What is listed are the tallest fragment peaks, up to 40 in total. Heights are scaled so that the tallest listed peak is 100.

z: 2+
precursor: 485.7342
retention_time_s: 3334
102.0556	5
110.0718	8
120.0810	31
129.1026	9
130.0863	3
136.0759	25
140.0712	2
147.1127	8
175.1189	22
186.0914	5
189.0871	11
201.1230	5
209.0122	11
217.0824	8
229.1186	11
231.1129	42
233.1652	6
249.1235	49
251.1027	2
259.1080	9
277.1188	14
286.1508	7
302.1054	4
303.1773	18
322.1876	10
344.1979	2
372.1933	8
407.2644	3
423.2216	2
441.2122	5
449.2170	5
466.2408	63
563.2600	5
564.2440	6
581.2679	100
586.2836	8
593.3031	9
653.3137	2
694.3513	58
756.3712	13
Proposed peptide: EFLDYQR (confidence 99%)
Chemical formula: C44H63N11O14; Error: -1.8 ppm; Intensity explained: 72%; Backbone bonds with an ion: 5 of 6; Source protein: Beta-1,4-N-acetylglucosaminyltransferase family protein (At2g13290, Q9SKF0); Taxon: Arabidopsis thaliana; Order not fixed by the main ion series: E1-F2
Ion assignments: {"y1": 175.1189, "y2": 303.1773, "y3": 466.2408, "y4": 581.2679, "y5": 694.3513, "b2": 277.1188, "y2-NH3": 286.1508, "y3-NH3": 449.2170, "y4-H2O": 563.2600, "y4-NH3": 564.2440, "b2-H2O": 259.1080, "b3-H2O": 372.1933, "a1": 102.0556, "a2": 249.1235, "LD-CO internal": 201.1230, "LD internal": 229.1186, "F immonium": 120.0810, "Y immonium": 136.0759}

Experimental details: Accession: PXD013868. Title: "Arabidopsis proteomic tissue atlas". The sample under study is from Arabidopsis thaliana. Sample details: strain: Columbia-0; genotype: wild type. The digestion used trypsin. Instrument used: Q Exactive HF. Fragmentation used: HCD.